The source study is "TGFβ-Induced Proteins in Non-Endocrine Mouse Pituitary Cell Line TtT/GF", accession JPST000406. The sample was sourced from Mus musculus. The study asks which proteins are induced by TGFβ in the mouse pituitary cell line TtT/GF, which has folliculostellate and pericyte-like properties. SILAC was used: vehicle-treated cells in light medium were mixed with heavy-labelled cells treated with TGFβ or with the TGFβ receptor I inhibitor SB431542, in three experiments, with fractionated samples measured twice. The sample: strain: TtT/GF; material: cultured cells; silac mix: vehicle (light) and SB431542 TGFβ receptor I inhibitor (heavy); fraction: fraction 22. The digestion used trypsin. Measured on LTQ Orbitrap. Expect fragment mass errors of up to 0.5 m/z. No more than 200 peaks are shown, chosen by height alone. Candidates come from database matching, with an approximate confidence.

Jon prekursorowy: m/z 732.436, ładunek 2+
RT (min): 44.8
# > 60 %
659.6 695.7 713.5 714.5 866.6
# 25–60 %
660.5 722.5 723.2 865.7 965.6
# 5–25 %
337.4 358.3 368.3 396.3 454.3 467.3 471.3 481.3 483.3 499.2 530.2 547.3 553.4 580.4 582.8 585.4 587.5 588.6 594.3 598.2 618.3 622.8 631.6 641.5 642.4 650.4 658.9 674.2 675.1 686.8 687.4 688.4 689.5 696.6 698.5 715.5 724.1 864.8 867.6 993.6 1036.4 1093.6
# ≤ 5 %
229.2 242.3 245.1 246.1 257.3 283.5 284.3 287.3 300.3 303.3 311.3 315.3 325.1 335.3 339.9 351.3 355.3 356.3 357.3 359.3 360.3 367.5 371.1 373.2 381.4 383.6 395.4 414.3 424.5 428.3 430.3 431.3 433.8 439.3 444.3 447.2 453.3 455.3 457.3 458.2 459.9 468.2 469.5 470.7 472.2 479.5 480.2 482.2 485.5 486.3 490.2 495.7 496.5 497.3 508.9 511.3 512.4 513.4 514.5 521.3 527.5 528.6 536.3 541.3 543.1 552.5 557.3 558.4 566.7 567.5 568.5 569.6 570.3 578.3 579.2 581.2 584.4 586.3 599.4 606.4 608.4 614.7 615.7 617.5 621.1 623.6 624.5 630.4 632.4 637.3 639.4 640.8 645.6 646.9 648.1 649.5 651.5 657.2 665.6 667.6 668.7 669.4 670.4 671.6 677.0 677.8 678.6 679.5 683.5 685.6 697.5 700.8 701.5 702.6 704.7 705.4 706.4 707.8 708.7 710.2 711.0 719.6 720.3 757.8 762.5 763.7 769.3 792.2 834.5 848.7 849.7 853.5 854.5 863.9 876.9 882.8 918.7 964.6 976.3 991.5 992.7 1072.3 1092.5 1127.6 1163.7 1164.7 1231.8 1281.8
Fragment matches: 337.4 = y3, 584.4 = y5, 698.5 = y6, 866.6 = y8, 965.6 = y9, 1036.4 = y10, 1093.6 = y11, 547.3 = y11^2+, 1164.7 = y12, 582.8 = y12^2+, 618.3 = y13^2+, 675.1 = y14^2+, 229.2 = b2, 371.1 = b4, 428.3 = b5, 499.2 = b6, 598.2 = b7, 993.6 = b11, 1127.6 = b12, 481.3 = b6-18, 580.4 = b7-18, 723.2 = p-18^2+, 482.2 = b6-18 isotope, 581.2 = b7-18 isotope, 599.4 = b7 isotope, 867.6 = y8 isotope
First choice: DLAAGAVPANLK[Label:13C(6)]PSK[Label:13C(6)] (prob. 0.99)
Mods: a heavy SILAC label on K12 and a heavy SILAC label on K15
Elemental formula: C52[13C]12H110N18O20
Backbone bonds with an ion: 11 of 14
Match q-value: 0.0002
Protein: Microtubule-associated protein 1A (Map1a, Q9QYR6)
Protein positions: 298-312
Organism: Mus musculus
Order not shown by the fragments: P8-A9, P13-K15